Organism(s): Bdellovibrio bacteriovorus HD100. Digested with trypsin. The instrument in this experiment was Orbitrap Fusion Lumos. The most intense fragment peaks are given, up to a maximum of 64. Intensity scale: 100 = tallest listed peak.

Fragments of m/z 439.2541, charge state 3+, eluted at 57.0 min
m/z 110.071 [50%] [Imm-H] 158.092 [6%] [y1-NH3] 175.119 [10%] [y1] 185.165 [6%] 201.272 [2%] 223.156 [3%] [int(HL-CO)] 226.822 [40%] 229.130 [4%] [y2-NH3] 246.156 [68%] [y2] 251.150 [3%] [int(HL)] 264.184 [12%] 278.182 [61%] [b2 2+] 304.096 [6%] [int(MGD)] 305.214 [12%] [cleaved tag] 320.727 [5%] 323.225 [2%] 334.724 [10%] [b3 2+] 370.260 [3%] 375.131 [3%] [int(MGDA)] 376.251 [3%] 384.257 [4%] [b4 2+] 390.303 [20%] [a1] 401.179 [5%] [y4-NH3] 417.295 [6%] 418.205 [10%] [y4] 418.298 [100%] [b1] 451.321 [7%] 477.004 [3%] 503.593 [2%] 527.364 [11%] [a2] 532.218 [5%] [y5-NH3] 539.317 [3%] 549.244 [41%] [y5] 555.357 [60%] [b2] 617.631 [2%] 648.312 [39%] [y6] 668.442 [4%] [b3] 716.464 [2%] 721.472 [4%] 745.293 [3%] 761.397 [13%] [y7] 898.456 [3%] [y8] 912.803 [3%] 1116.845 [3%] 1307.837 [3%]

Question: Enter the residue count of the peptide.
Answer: Its length is 9 residues.

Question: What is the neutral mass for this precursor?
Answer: The calculation (m/z − 1.00728) × 3 returns 1314.740 Da.

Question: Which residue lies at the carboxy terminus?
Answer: Arginine (R)

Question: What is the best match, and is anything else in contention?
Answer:
  (tmtpro)-IHLVMGDAR: very high

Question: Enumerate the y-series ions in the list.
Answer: y1, y2, y4, y5, y6, y7 and y8.

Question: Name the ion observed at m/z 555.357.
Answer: The identity of the m/z 555.357 peak is b2: the first 2 residues (IH), charge 1+.